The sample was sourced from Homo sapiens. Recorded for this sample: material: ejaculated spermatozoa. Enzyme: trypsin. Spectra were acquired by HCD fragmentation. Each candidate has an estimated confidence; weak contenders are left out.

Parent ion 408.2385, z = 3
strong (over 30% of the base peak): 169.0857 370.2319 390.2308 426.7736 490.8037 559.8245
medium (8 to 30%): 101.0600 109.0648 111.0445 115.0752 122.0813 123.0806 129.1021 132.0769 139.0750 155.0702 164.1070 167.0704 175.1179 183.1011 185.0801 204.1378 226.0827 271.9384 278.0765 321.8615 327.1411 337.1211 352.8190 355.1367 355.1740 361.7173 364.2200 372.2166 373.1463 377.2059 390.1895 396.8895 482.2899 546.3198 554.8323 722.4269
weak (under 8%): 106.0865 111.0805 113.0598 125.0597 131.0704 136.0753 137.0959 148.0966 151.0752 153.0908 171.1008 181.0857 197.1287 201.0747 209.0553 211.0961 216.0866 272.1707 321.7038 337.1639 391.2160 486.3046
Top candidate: NQQLPRITPR [99%]
Chemical formula: C52H91N19O15; Monoisotopic mass: 1221.6942 Da; Mass error: -0.4 ppm; Share of listed intensity explained: 34%; Bonds covered: 8 of 9; Protein: Sperm microtubule inner protein 6 (SPMIP6, Q8NCR6); Species: Homo sapiens; Order not fixed by the main ion series: I7-T8
Fragment annotation: y1 at 175.1179; b2-NH3 at 226.0827; y2 at 272.1707; y5²⁺ at 321.7038; y6-NH3²⁺ at 361.7173; y6²⁺ at 370.2319; y7²⁺ at 426.7736; y8-NH3²⁺ at 482.2899; y4 at 486.3046; y8²⁺ at 490.8037; y9-NH3²⁺ at 546.3198; y9²⁺ at 554.8323; y6-NH3 at 722.4269